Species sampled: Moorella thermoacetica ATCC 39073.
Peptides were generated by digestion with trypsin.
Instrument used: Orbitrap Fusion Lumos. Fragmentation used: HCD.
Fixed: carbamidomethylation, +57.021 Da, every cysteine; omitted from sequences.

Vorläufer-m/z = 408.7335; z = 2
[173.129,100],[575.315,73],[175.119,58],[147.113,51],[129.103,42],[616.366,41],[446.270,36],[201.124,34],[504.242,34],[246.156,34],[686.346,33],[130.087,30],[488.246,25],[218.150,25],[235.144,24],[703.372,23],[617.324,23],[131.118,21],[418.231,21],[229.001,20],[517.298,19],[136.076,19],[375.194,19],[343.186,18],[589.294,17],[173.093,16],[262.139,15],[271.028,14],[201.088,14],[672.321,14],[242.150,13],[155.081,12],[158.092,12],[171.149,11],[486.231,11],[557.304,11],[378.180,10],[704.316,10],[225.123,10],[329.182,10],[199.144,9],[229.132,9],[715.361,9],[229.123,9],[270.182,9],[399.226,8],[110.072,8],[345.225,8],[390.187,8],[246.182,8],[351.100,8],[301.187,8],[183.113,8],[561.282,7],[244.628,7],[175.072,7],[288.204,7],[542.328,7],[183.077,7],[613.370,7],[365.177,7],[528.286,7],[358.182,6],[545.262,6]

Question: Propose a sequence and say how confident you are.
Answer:
1. KALEEAR	0.95

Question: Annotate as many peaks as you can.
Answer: 158.092 is y1-NH3; 175.119 is y1; 183.113 is b2-NH3; 229.132 is y2-NH3; 246.156 is y2; 486.231 is y4-H2O; 504.242 is y4; 617.324 is y5
Further peaks fit a co-eluting peptide: LQETVAR (2+), giving 242.150 is b2; 345.225 is y3; 446.270 is y4; 575.315 is y5; 703.372 is y6